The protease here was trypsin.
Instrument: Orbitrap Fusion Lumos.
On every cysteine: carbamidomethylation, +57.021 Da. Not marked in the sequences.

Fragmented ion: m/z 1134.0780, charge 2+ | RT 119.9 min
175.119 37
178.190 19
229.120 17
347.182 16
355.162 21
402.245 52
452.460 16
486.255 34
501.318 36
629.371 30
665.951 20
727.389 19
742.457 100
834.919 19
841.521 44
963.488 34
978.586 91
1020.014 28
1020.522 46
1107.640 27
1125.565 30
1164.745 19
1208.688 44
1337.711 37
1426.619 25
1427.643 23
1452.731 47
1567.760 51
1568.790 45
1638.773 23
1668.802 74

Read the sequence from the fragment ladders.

The precursor's neutral mass is 2266.141 Da, given m/z 1134.0780 and charge 2+.

y-ion ladder, read starting at the C-terminus, from H2O plus a proton (19.018):
y1 175.119: +156.101 = R
y3 402.245: +227.126 = possibly A + R, or L/I + N, or Q + V
y4 501.318: +99.073 = V
y5 629.371: +128.053 = Q
y6 742.457: +113.086 = L/I
y7 841.521: +99.064 = V
y8 978.586: +137.065 = H
y9 1107.640: +129.054 = E
y10 1208.688: +101.048 = T
y11 1337.711: +129.023 = E
y12 1452.731: +115.020 = D
y13 1567.760: +115.029 = D
y14 1668.802: +101.042 = T
What remains between the final y ion and the whole peptide (MH+)? 598.35 = a gap (residues unknown)

b series (read from the N-terminus; start 1.007, a proton):
b2 229.120: +228.113 = possibly D + L/I, or E + V, or M + P
b? 486.255: +257.135 = possibly A + W, or E + K, or R + T
b? 1426.619: +940.364 = a gap (residues unknown)
b? 1638.773: +212.154 = possibly L/I + V

Joining the ladders at b 486.255 and y 1668.802: 113.10 = L/I

These singly charged ions give only part of the sequence: (228.113 Da)(257.135 Da)LTDDETEHVLQV(227.126 Da)R. Each L may be isoleucine.

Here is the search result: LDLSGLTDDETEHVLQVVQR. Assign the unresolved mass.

LD weighs 228.111, for the gap of 228.113.
LSG weighs 257.138, for the gap of 257.135.
VQ weighs 227.127, for the gap of 227.126.
Whole peptide: calculated 2266.144 Da, measured 2266.141.

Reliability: confident
Fragment ions: {"175.119": "y_1", "402.245": "y_3", "501.318": "y_4", "629.371": "y_5", "742.457": "y_6", "841.521": "y_7", "978.586": "y_8", "1107.640": "y_9", "1208.688": "y_10", "1337.711": "y_11", "1452.731": "y_12", "1567.760": "y_13", "1668.802": "y_14", "834.919": "y_14^2", "963.488": "y_17^2", "1020.014": "y_18^2", "229.120": "b_2", "486.255": "b_5", "1426.619": "b_13", "1638.773": "b_15", "1125.565": "parent-17^2", "1020.522": "y_18^2+i"}